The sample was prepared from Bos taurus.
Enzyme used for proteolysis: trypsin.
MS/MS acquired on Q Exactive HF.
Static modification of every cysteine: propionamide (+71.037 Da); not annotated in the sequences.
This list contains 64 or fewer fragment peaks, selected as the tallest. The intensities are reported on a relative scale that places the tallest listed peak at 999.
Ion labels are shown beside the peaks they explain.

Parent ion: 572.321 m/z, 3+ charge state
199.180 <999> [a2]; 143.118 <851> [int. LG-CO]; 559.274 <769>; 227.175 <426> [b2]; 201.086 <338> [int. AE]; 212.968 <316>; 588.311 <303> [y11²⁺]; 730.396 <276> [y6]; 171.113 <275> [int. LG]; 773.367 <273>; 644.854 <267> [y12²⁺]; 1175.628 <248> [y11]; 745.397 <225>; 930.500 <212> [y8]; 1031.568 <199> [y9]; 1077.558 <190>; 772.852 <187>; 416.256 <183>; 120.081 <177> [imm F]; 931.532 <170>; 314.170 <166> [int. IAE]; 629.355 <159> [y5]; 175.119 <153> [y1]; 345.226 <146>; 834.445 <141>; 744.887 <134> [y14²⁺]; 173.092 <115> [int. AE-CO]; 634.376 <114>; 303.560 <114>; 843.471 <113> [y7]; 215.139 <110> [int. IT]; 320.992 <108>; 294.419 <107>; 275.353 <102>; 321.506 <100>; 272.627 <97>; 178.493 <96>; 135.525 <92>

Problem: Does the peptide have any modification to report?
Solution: No reportable modification.

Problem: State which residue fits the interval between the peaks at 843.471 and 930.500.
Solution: Taking the difference yields 87.029, in agreement with serine (S), residue mass 87.032.

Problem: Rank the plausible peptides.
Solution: LIAELGSTSITHLGFR, almost certain, 99%